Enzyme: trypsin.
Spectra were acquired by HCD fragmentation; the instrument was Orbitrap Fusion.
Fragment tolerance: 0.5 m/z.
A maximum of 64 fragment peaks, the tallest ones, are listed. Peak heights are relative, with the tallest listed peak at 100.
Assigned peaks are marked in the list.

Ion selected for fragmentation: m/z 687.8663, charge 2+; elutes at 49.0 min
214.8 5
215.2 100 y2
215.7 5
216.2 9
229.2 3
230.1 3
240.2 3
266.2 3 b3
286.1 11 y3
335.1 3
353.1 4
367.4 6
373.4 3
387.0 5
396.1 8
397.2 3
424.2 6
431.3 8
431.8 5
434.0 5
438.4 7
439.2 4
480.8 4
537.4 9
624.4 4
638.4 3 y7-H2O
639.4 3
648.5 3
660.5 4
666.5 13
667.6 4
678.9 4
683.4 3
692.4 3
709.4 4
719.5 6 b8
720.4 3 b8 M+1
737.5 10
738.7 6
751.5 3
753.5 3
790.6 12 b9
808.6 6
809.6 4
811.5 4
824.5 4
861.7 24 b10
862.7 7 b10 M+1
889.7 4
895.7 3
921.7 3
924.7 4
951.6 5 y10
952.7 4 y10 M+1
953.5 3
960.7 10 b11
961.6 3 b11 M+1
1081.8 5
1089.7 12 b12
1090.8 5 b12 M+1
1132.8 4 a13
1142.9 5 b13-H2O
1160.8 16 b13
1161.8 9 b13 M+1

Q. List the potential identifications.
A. APPASPPTAAVEAPV [0.99]